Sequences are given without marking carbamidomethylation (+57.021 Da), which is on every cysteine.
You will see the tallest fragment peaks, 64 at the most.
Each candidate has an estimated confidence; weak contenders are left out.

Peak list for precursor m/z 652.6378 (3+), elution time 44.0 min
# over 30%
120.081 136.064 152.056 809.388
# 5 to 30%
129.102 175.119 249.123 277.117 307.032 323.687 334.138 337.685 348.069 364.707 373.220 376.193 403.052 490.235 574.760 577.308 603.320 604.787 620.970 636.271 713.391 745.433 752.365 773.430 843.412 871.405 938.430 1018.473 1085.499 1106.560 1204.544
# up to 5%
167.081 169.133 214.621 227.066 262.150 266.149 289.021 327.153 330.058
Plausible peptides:
- KGPPQS[Phospho]PVFEGVYNNSR: 99%
Mods: phosphorylation on S6
Error: -1.2 ppm
Explained intensity: 51%
Cleavages seen: 9 of 16
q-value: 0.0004
Protein: Ataxin-2-like protein (ATXN2L, Q8WWM7)
Location: 106-122
Taxon: Homo sapiens
Precursor neutral mass: 1954.892 Da
Annotation:
175.119: y1
262.150: y2
376.193: y3
490.235: y4
327.153: y5^2+
752.365: y6
809.388: y7
938.430: y8
1085.499: y9
871.405: b8
1018.473: b9
1204.544: b11
636.271: y5-17
266.149: b3-17
577.308: b6-98
337.685: b7-98^2+
773.430: b8-98
1106.560: b11-98
603.320: b12-98^2+
843.412: a8
249.123: int FE-28
277.117: int FE
334.138: int FEG
120.081: imm F

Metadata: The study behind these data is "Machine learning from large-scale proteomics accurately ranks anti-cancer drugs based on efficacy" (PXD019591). Sample source (organism): Homo sapiens. Sample conditions: material: cancer cell line. Protein digestion was performed with trypsin. The measurements were made on Q Exactive Plus.